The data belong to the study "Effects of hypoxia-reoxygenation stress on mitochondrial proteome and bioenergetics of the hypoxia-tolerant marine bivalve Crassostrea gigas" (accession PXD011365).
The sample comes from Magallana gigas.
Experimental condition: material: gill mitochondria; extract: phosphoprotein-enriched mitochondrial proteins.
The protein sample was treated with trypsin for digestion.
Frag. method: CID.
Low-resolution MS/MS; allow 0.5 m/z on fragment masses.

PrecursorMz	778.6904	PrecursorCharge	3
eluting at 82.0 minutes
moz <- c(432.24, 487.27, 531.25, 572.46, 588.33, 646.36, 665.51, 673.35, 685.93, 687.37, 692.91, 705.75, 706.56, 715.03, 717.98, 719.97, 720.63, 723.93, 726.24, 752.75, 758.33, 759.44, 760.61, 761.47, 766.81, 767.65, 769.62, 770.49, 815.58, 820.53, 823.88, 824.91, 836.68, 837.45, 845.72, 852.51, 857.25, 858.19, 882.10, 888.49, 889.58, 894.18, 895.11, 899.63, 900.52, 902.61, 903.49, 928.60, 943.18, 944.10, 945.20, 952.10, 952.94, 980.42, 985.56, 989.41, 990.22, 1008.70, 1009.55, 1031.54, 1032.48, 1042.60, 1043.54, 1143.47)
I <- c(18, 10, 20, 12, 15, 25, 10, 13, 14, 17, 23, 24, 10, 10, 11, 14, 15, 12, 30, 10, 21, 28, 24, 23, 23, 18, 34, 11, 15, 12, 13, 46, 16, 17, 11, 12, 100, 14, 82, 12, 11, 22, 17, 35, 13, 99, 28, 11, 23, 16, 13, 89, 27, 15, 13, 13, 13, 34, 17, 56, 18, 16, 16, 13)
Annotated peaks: y4 432.24 | y6 +DV 646.36 | y7 +I 759.44 | y8 +E 888.49 | y13++ 692.91 | y14++ +M 758.33 | y15++ +N 815.58 | y18++ +IVC(+71.04) 1008.70 | b12++ 673.35 | b13++ +T 723.93 | b18++ 980.42 | b5 or y5 531.25 | y16++ or b16++ 902.61 | y17++ or b17++ 952.10 | b9-H2O or y9 989.41
Sequence: TGC(+57.02)IVC(+71.04)NMGHSNTEIDVGSLR
Confidence in the match: favoured